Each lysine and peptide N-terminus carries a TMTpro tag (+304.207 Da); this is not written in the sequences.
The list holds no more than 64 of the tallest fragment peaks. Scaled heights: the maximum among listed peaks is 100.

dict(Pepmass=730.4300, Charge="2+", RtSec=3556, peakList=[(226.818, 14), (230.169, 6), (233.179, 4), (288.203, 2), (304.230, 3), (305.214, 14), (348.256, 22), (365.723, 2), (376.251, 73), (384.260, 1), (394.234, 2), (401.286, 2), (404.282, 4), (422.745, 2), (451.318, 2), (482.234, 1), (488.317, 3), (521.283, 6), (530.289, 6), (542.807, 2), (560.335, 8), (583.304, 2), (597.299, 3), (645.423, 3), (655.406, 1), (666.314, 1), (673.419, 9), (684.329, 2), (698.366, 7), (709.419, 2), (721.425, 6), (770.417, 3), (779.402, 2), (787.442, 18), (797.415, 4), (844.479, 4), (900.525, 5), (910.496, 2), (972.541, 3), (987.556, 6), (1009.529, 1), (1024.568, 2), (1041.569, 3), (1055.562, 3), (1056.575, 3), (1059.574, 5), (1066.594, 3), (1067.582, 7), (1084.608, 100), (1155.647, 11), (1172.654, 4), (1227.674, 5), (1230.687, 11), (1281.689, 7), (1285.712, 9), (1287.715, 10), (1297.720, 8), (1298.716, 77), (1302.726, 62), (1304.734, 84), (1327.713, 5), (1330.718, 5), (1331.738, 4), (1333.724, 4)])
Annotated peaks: 288.203 -> y2; 305.214 -> tag ion; 348.256 -> a1; 376.251 -> b1; 384.260 -> y3-NH3; 401.286 -> y3; 488.317 -> y4; 542.807 -> y11++; 560.335 -> b3; 645.423 -> a4; 655.406 -> b4-H2O; 673.419 -> b4; 721.425 -> precursor-H2O++; 770.417 -> y8-NH3; 787.442 -> y8; 844.479 -> b7; 900.525 -> y9; 972.541 -> b8; 987.556 -> y10; 1041.569 -> b9-H2O; 1059.574 -> b9; 1066.594 -> y11-H2O; 1067.582 -> y11-NH3; 1084.608 -> y11; 1172.654 -> b10
Match: APSIGGGQSLIR
Probability: 0.99
Chemical formula: C57[13C]7H111N17[15N]2O19 | Calculated monoisotopic mass: 1458.8479 Da | Precursor error: -1.7 ppm | From protein: Prepilin-type N-terminal cleavage/methylation domain-containing protein (Bd2210, Q6ML13) | Protein positions: 241-252 | Protein's organism: Bdellovibrio bacteriovorus | Stretches of unproven order: I11-R12

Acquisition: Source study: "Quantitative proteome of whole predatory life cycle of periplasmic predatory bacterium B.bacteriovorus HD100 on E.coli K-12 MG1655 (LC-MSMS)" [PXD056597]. The sample was obtained from Bdellovibrio bacteriovorus HD100. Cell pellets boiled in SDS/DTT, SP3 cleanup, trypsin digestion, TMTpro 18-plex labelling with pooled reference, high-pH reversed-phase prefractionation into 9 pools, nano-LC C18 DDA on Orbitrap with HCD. Experimental condition: strain: HD100 and K-12 MG1655; material: cell pellet; genotype: wild type; medium: Ca/HEPES buffer. The sample was digested using trypsin. These spectra were measured on Orbitrap Fusion Lumos.